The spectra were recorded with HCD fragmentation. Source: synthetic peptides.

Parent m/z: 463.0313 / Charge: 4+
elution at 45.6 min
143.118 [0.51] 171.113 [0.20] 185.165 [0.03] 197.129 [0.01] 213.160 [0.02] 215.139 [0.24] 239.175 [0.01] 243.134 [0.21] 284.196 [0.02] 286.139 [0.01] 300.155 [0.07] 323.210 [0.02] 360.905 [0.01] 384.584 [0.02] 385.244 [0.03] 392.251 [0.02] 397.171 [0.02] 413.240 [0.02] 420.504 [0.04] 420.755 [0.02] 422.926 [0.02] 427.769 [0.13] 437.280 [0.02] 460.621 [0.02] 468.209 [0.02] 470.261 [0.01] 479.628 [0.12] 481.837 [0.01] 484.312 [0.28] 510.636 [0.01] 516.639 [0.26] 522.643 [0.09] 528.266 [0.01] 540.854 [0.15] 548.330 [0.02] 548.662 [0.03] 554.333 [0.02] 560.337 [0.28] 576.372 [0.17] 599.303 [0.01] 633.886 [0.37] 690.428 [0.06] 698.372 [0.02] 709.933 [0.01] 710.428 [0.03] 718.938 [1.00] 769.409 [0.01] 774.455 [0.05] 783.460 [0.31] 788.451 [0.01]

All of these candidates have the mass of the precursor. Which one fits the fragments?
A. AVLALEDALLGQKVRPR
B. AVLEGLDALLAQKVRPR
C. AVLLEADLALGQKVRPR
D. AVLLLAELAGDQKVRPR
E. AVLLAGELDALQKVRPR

B, i.e. AVLEGLDALLAQKVRPR. Compare the matched b and y ions: 7 for A, 23 for B, 7 for C, 6 for D and 8 for E.

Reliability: 99%
Fragment assignments:
mz,ion
718.94,y_13^2
143.12,a_2
633.89,y_11^2
783.46,y_14^2
560.34,y_15^3
484.31,y_8^2
215.14,int LE-CO
243.13,int LE
171.11,b_2
576.37,y_10^2
540.85,y_9^2
427.77,y_7^2
479.63,y_13^3
522.64,y_14^3
300.16,int LEG
690.43,y_12^2
774.46,y_14-H2O^2
420.50,y_15^4
385.24,a_4
710.43,y_13-NH3^2
185.17,int VL-CO
284.20,b_3
422.93,y_11^3
392.25,y_6^2
413.24,b_4
420.76,y_15^4 M+1
323.21,y_8^3
698.37,b_7
384.58,y_10^3
460.62,y_12^3
213.16,int VL
360.91,y_9^3
709.93,y_13-H2O^2
286.14,int GLD
769.41,b_8
470.26,b_5